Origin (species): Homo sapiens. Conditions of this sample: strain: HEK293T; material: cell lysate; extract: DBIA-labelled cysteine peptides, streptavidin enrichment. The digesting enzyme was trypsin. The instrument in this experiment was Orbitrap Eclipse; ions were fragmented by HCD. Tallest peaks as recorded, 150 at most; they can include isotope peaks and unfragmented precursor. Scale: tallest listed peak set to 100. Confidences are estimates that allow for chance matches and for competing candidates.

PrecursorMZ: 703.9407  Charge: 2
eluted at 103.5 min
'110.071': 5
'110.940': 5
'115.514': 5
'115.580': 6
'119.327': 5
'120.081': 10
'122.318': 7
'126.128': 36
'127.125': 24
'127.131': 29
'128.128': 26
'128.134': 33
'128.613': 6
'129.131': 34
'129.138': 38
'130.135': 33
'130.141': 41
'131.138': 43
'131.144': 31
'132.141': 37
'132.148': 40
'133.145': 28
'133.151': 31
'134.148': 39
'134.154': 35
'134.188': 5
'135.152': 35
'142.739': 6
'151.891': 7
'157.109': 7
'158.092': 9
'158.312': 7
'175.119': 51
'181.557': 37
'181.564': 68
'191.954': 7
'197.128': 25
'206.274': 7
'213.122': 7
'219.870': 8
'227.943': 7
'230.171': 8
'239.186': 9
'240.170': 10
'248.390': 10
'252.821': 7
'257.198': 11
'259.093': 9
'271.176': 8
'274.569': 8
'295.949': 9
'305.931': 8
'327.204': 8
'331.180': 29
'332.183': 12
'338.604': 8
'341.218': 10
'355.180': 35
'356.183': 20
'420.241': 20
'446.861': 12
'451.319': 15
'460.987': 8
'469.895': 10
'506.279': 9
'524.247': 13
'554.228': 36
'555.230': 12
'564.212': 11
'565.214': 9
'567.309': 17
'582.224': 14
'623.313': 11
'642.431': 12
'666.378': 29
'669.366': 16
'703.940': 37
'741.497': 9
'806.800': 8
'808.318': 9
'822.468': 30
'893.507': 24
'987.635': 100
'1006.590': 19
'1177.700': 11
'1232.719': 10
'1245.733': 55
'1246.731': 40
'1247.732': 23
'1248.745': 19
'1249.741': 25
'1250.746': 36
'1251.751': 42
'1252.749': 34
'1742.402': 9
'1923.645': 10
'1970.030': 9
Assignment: [+304.2071]-DFVVGALILR (secure)
Monoisotopic mass: 1405.8618 Da; Precursor error: +3.6 ppm; Explained intensity: 52%; Bond coverage: 8 of 9; Protein match: Zinc finger CCHC domain-containing protein 3 (ZCCHC3, Q9NUD5); Protein positions: 182-191; Measured neutral mass: 1405.867 Da; Residues the ladder does not order: none
Peaks accounted for:
y1 175.12
y6 642.43
y7 741.50
y9 987.64
b1 420.24
b2 567.31
b3 666.38
b5 822.47
b6 893.51
b7 1006.59
y1-H2O 157.11
y1-NH3 158.09
y2-NH3 271.18
parent^2 703.94
int(VVGA) 327.20
int(VGAL) 341.22
immonium F 120.08
reporter 126.13
reporter 127.13
reporter 127.13
reporter 128.13
reporter 128.13
reporter 129.13
reporter 129.14
reporter 130.14
reporter 130.14
reporter 131.14
reporter 131.14
reporter 132.14
reporter 132.15
reporter 133.15
reporter 133.15
reporter 134.15
reporter 134.15
reporter 135.15